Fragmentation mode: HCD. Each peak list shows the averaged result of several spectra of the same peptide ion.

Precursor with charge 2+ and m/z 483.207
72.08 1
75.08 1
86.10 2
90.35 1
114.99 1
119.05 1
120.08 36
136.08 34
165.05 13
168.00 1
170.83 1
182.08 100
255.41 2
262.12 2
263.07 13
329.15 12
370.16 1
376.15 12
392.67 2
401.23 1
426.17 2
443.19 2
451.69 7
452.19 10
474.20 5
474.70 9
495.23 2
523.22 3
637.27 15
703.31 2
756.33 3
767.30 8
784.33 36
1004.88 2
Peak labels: y1 +Y (182.08) | y2 +F (329.15) | y3 +N (443.19) | b2 +DM(ox) (263.07) | b3 +I (376.15) | b4 +F (523.22) | b5 +N (637.27) | b6 +F (784.33) | y3-NH3 (426.17) | b6-NH3 (767.30) | a4 (495.23) | a6 (756.33) | parent-H2O 2+ (474.20) | parent-NH3 2+ (474.70) | int. FN (262.12) | immonium L/I (86.10) | immonium F (120.08) | immonium Y (136.08)
Candidates:
  DM(ox)IFNFY | near certain, 99%
PTMs: oxidation on M2; Molecular formula: C46H60N8O13S; Calculated mass: 964.4001 Da; Explained intensity: 86%; Residues the ladder does not order: D1-M2